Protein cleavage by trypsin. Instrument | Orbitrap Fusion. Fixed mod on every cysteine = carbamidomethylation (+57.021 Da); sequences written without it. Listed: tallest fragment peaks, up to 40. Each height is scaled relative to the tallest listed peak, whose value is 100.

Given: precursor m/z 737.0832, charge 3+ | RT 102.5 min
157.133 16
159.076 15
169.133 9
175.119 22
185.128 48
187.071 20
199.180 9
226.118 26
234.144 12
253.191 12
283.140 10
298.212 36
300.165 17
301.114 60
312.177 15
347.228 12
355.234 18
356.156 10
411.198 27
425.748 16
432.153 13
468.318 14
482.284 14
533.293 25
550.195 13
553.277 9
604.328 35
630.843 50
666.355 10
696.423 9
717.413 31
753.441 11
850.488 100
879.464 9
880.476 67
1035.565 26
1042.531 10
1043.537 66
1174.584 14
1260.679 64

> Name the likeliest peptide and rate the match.
IAILGLDGPVPQGQPGTIAVHR, probability 0.99

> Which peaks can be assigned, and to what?
1260.679: y12 | 630.843: y12(2+) | 185.128: b2 | 298.212: b3 | 411.198: internal-PQGQ | 1035.565: y10 | 226.118: internal-PQ | 175.119: y1 | 355.234: internal-AILG | 157.133: a2 | 425.748: y8(2+) | 159.076: internal-GT | 312.177: y2 | 482.284: y4 | 468.318: b5 | 283.140: internal-PQG | 696.423: b7
Probable co-eluting peptide: DANMYYLAGELSK, charge 2, m/z 737.84; its peaks: 187.071: b2 | 234.144: y2 | 301.114: b3 | 347.228: y3 | 432.153: b4 | 533.293: y5 | 604.328: y6 | 717.413: y7 | 880.476: y8 | 1043.537: y9 | 1174.584: y10